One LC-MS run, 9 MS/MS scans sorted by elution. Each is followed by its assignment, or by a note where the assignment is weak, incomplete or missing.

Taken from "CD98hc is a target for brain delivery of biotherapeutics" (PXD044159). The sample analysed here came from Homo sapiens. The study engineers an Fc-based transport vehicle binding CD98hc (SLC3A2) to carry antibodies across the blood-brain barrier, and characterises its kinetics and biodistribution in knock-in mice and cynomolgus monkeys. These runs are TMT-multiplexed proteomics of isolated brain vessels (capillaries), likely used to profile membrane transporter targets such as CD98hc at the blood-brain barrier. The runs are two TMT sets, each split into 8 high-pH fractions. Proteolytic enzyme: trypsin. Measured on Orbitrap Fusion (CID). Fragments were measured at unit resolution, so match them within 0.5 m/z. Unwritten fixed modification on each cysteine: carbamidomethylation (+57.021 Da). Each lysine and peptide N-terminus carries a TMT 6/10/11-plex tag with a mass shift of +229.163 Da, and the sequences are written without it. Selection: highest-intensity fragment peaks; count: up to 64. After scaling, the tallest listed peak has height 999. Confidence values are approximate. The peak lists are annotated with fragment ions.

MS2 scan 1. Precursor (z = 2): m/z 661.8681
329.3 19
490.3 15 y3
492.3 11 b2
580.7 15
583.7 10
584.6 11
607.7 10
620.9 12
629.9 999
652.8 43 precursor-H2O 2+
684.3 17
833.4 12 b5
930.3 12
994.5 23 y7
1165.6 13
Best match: VYM(ox)GHGGK
Confidence: 85%
Other candidates: none close
Modifications: oxidation on M3
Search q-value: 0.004
From protein: Cytosolic non-specific dipeptidase (CNDP2, Q96KP4)
Position in protein: 376-383

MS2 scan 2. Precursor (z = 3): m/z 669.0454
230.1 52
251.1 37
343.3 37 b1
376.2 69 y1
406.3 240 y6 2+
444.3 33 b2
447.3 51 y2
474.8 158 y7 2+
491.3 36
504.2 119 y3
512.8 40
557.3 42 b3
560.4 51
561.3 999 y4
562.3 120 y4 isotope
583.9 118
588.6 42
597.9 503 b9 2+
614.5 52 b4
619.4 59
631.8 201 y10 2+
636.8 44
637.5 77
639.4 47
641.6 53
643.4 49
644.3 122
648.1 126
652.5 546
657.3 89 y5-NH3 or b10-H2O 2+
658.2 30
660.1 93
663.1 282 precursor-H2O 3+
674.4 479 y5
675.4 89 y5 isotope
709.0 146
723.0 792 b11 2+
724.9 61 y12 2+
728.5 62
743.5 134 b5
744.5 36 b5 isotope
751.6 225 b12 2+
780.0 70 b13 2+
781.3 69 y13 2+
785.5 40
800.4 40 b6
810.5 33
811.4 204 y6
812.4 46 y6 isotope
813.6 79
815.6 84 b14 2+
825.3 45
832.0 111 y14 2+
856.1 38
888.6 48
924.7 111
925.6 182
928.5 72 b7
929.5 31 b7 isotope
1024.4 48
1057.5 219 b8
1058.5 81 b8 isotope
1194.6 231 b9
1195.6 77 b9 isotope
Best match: LTIGEGQQ(deam)HHLGGAK
Confidence: 65%
Other candidates: LTIGEGQ(deam)QHHLGGAK [35%]
From protein: Fibrinogen gamma chain (FGG, P02679)
Position in protein: 418-432

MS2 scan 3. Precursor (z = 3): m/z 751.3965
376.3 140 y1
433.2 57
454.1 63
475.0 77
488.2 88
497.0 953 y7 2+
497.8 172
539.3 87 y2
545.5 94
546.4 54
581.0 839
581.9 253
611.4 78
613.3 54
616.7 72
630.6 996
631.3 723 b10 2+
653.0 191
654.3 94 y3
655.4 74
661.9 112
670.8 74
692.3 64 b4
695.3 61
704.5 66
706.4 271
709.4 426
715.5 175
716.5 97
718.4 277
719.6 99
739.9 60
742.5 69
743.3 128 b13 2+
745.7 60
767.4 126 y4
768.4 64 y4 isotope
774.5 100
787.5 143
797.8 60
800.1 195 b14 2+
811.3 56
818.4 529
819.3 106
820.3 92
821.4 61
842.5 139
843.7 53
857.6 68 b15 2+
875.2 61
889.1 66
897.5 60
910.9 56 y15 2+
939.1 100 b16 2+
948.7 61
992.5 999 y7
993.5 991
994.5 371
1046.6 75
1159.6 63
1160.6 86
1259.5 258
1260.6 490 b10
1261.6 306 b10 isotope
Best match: MAPYQ(deam)GPDAVPGALDYK
Confidence: 90%
Other candidates: none close
Modifications: deamidation on Q5
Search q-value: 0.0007
From protein: Alpha-actinin-4 (ACTN4, O43707)
Position in protein: 883-899

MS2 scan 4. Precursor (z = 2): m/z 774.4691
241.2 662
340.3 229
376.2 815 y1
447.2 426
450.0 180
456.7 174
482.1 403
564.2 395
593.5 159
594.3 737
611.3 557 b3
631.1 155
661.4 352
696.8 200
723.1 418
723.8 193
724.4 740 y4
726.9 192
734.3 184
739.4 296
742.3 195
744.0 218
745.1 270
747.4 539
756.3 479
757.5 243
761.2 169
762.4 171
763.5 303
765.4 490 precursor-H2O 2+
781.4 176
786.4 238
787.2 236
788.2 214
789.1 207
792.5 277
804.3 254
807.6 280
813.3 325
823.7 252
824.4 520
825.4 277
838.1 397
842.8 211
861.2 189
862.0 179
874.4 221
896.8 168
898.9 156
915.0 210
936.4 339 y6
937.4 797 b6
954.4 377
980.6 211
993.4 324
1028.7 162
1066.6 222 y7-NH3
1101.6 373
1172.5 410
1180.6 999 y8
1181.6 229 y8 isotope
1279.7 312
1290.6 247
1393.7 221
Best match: HPFIVNHPK picked at isotope +1
Confidence: 70%
Other candidates: none close

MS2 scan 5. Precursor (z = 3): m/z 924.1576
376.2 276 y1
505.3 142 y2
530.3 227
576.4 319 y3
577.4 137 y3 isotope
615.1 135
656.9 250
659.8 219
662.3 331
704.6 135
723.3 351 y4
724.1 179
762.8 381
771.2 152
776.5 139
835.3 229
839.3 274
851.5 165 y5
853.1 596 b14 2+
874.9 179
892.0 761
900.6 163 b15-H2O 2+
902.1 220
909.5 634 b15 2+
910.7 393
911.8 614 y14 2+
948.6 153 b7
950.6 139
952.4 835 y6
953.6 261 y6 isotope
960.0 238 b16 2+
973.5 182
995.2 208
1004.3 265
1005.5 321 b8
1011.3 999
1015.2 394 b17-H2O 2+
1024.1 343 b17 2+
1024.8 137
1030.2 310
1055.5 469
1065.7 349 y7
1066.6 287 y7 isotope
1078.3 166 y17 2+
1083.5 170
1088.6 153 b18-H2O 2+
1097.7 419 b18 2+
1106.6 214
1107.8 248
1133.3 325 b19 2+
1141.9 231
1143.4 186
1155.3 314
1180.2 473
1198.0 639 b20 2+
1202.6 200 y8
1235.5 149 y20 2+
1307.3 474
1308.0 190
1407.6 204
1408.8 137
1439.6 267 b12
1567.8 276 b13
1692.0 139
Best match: ANTVYGLGFASEQHLTQFAEK picked at isotope +1
Confidence: 99%
Other candidates: none close
Modifications: only the fixed ones
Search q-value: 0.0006
From protein: Homer protein homolog 3 (HOMER3, Q9NSC5)
Position in protein: 85-105

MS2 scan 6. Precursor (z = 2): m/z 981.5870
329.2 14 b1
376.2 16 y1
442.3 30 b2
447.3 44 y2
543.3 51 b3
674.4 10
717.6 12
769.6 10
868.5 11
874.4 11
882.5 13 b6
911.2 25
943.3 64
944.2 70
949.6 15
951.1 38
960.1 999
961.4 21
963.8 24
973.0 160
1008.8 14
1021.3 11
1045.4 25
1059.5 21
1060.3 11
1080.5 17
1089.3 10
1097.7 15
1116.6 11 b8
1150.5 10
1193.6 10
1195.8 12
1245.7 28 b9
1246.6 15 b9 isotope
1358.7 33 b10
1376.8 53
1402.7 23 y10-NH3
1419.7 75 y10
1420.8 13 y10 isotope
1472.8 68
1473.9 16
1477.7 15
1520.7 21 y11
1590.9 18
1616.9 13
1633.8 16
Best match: VLTPELYAELR(cit)AK
Confidence: 90%
Other candidates: none close
Modifications: citrullination on R11
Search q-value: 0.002
From protein: Creatine kinase B-type (CKB, P12277)
Position in protein: 33-45

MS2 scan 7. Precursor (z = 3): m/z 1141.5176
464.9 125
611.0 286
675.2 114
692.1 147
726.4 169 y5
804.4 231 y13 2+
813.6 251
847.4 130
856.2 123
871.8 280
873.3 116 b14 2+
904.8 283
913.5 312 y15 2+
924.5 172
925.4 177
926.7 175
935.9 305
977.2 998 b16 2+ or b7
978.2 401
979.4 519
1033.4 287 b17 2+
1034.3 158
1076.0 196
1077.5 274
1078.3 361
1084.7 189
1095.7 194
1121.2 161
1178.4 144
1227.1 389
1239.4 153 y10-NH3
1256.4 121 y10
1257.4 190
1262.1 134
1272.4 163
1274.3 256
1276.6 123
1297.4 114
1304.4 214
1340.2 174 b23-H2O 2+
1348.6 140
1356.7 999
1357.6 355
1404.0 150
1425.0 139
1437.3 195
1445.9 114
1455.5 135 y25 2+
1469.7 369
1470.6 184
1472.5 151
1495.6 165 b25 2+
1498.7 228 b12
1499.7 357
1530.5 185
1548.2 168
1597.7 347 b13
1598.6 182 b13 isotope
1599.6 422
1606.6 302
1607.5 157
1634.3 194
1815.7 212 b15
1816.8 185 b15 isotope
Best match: VGQSMNMGSDFDVFAHITNN(deam)TAEEYVCR
Confidence: 25%
Other candidates: VGQSMN(deam)MGSDFDVFAHITNNTAEEYVCR [25%]; VGQSMNMGSDFDVFAHITN(deam)NTAEEYVCR [15%]; VGQ(deam)SMNMGSDFDVFAHITNNTAEEYVCR [10%]

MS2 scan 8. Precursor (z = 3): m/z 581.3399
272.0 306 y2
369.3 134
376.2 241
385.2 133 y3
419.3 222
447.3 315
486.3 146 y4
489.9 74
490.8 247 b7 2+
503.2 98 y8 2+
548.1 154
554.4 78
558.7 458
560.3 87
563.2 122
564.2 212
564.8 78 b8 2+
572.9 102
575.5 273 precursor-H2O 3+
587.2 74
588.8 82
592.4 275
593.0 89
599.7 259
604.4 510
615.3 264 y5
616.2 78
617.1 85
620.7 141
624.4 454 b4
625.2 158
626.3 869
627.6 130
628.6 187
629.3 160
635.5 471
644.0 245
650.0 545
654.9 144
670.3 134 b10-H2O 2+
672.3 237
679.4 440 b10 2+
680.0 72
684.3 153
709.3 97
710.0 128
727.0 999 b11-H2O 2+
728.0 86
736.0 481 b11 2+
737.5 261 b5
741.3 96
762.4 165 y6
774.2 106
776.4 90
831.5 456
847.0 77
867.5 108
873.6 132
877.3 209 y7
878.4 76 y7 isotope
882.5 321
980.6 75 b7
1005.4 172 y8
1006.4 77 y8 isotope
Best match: APILIQDFETLPR
Confidence: 90%
Other candidates: none close
Modifications: only the fixed ones
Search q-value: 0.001
From protein: von Willebrand factor (VWF, P04275)
Position in protein: 1647-1659

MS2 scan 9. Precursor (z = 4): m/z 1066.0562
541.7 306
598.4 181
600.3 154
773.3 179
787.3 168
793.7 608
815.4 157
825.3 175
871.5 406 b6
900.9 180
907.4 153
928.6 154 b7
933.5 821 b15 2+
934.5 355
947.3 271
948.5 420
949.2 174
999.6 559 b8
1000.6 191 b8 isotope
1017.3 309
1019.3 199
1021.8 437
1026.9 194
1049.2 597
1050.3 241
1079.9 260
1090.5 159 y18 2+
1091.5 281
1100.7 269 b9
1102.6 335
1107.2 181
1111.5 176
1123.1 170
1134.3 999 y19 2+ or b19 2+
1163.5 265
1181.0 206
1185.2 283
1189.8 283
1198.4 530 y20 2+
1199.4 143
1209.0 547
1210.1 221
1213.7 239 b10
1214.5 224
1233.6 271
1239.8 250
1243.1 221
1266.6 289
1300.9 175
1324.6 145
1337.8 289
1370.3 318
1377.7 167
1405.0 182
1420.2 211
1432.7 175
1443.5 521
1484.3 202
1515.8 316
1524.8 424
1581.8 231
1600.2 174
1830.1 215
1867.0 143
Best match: EGDQIVGATIYFDNLQSGEVTQLLNTM(ox)GHHTVGLK picked at isotope +1
Confidence: 30%
Other candidates: EGDQIVGATIYFDNLQSGEVTQLLN(deam)TM(ox)GHHTVGLK [5%]